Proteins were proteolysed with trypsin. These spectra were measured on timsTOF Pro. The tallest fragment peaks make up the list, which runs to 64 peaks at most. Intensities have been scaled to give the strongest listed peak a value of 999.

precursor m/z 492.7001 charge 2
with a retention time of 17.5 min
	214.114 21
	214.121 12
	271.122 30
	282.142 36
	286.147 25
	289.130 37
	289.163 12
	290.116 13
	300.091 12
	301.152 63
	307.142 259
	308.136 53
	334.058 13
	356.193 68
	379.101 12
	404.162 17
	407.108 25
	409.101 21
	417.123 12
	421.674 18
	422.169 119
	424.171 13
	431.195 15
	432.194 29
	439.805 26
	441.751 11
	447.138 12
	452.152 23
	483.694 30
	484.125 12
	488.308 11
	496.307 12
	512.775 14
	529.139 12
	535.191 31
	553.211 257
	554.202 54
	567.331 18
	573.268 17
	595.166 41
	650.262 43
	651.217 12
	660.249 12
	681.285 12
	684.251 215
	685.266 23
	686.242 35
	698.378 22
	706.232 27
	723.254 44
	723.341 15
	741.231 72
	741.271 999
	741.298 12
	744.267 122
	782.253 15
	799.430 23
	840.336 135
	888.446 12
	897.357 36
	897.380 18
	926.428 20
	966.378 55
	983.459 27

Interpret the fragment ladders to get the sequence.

A neutral mass of 983.386 Da follows from the precursor at m/z 492.7001 with charge 2+.

y series, read from the C-terminus, starting from water plus a proton (19.018):
y2 307.142: +288.124 = a mass that would fit C(+57.02) + K
y3 422.169: +115.027 = D
y4 553.211: +131.042 = M
y5 684.251: +131.040 = M
y6 741.271: +57.020 = G
y7 840.336: +99.065 = V
y8 897.357: +57.021 = G
Gap between the last y ion and the whole peptide (MH+): 87.04 = S

The b series is read from the N-terminus and starts from a proton (1.007):
b? 301.152: +300.145 = a gap that this step does not resolve
b? 432.194: +131.042 = M

Partial sequence: SGVGMMD[288.124].

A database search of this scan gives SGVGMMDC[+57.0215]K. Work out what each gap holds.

- C[+57.0215]K: calculated 288.126, observed 288.124
Peptide mass: 983.387 Da (calculated).

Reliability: very strong
Explained peaks: 307.14 is y2, 422.17 is y3, 553.21 is y4, 684.25 is y5, 741.27 is y6, 840.34 is y7, 897.36 is y8, 301.15 is b4, 432.19 is b5, 289.13 is y2-H2O, 290.12 is y2-NH3, 404.16 is y3-H2O, 535.19 is y4-H2O, 723.25 is y6-H2O, 660.25 is b7-H2O, 483.69 is parent-H2O^2, 407.11 is internal MDC[+57.0215]